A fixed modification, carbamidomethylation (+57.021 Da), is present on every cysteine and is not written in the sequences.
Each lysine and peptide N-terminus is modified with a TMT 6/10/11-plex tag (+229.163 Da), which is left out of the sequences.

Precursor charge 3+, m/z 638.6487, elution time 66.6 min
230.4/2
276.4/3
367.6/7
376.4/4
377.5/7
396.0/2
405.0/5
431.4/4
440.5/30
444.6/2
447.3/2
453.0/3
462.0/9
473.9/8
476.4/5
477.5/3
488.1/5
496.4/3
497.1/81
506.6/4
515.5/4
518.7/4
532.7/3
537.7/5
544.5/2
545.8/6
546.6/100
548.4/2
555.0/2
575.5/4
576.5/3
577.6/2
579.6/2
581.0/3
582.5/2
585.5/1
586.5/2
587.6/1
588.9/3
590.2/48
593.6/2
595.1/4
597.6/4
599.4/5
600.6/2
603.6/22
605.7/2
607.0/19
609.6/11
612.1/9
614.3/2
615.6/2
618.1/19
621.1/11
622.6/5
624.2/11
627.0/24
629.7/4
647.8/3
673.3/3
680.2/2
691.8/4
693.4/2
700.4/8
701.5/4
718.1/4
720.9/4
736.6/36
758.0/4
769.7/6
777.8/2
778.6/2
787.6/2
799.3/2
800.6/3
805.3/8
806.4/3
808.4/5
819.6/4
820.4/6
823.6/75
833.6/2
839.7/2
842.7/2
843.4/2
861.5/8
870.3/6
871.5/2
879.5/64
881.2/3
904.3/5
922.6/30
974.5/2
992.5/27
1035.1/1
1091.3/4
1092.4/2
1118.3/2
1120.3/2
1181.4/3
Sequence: FGSTADALVSDDETTR, 0.99
Formula: C77[13C]4H129N20[15N]O32
Cleavages seen: 7 of 15
From protein: Transport and Golgi organization protein 1 homolog (MIA3, Q5JRA6)
Precursor neutral mass: 1912.924 Da
Interpreted peaks:
276.4 → y2+
440.5 → b7++
462.0 → y8++
497.1 → b8++
506.6 → y4+
518.7 → y9++
546.6 → b9++
590.2 → b10++
622.6 → b4+
736.6 → y6+
823.6 → y7+
861.5 → b7-H2O+ or b15-H2O++
879.5 → b7+
922.6 → y8+
992.5 → b8+

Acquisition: Species: Homo sapiens. Sample details: run type: fraction series; material: hiPSC-derived pancreatic endocrine cells and adult pancreatic islets (mixed in TMT pool); extract: basic pH reversed-phase peptide fraction. The digest was prepared with trypsin. Acquisition: CID on Orbitrap Fusion. Fragments were measured at unit resolution, so match them within 0.5 m/z.